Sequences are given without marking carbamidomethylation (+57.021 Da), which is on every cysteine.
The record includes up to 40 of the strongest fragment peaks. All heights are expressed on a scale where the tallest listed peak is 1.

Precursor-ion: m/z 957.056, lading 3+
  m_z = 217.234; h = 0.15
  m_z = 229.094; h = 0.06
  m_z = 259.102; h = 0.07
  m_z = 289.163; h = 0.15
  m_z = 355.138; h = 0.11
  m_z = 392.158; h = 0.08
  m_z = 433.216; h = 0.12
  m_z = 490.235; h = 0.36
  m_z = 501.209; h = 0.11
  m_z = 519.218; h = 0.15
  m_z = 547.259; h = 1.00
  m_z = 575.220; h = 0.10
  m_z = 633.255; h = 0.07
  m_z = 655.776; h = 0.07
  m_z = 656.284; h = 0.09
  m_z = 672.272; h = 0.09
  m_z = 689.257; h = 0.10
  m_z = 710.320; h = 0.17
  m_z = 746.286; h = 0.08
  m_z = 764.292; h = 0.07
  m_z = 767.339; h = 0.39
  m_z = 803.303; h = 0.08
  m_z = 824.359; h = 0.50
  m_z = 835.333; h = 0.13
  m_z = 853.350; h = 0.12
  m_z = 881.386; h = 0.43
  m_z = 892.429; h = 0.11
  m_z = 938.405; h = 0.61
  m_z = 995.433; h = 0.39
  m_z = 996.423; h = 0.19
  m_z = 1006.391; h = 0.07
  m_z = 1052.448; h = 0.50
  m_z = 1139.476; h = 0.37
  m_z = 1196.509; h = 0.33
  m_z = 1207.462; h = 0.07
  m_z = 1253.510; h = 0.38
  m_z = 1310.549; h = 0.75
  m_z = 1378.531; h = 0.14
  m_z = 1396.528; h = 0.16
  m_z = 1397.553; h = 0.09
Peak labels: y3 (289.163); y5 (433.216); y6 (490.235); y7 (547.259); y8 (710.320); y9 (767.339); y10 (824.359); y11 (881.386); y12 (938.405); y13 (995.433); y14 (1052.448); y15 (1139.476); y16 (1196.509); y17 (1253.510); y18 (1310.549); y18++ (655.776); b4 (259.102); b6 (519.218); b8 (633.255); b10 (853.350); b19 (1396.528); b6-H2O (501.209); b9-H2O (672.272); b10-H2O (835.333); b13-H2O (1006.391); b16-H2O (1207.462); b19-H2O (1378.531); int GGGG (229.094)
Peptide: SGGGPYGGGYGGGSGGGGGYGGGSGGGGGGYGGGSGGR
Assignment confidence: 0.99
PTMs: none | Formula: C115H161N41O47 | Calculated monoisotopic mass: 2868.1469 Da | Matched intensity: 86% | Cleavages seen: 20 of 37 | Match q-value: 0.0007 | Protein: Heterogeneous nuclear ribonucleoprotein A1a isoform X1 (hnrnpa1a, A0A8M9QHJ0) | Location: 378-415 | Organism: Danio rerio | Precursor neutral mass: 2868.146 Da

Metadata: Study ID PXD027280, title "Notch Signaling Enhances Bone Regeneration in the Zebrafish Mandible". The sample was sourced from Danio rerio. Recorded for this sample: material: regenerating mandible tissue. Enzymatic digestion was performed using trypsin. The spectra were recorded on Q Exactive HF. The peak lists were processed by MaxQuant, which moves fragments of known charge to their 1+ m/z.